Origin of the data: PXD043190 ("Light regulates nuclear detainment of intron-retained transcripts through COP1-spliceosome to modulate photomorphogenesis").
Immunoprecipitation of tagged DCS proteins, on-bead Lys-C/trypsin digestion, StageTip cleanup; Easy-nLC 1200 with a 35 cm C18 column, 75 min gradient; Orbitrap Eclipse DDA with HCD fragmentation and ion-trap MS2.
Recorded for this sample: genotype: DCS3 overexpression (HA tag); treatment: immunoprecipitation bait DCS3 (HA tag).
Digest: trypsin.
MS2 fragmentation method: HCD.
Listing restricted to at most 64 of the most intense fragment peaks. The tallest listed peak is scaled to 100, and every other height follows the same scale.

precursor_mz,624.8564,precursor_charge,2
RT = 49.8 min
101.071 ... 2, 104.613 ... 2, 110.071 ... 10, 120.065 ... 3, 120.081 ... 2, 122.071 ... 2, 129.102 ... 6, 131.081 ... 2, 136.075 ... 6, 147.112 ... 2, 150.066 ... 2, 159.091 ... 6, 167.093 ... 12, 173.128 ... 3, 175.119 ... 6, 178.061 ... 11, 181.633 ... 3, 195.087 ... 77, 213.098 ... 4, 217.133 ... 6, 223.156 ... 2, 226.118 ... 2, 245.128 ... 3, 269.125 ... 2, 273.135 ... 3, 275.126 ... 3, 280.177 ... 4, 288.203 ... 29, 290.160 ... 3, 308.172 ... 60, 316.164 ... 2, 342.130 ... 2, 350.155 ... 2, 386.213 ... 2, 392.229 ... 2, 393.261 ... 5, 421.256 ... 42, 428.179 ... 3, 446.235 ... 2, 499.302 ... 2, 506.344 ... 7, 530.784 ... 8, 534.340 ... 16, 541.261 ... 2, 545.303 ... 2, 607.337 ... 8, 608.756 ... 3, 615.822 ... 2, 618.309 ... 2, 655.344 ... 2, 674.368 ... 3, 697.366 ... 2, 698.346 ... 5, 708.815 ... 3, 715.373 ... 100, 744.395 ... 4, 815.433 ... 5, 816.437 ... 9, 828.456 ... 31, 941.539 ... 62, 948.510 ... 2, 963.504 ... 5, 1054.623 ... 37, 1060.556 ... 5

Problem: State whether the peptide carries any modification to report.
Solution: Negative.

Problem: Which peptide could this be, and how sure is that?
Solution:
  GHILIPQSDLR, probability 0.99

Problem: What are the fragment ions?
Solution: 715.373 [y(6)], 195.087 [b(2)], 941.539 [y(8)], 308.172 [b(3)], 421.256 [b(4)], 1054.623 [y(9)], 828.456 [y(7)], 288.203 [y(2)], 534.340 [b(5)], 167.093 [a(2)], 110.071 [imm H], 506.344 [a(5)], 175.119 [y(1)], 698.346 [y(6)-NH3], 393.261 [a(4)], 280.177 [a(3)], 290.160 [b(3)-H2O], 428.179 [int PQSD], 226.118 [int PQ], 101.071 [imm Q], 541.261 [int PQSDL], 697.366 [y(6)-H2O]

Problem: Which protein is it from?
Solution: Pre-mRNA-processing-splicing factor 8A (PRP8A, Q9SSD2), residues 1355 to 1365 (other genes whose proteins hold it: 7).

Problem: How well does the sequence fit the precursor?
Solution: theoretical_mz=624.8566; error=-0.3 ppm.

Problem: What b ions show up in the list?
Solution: b2, b3, b4 and b5.

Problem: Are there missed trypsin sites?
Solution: No.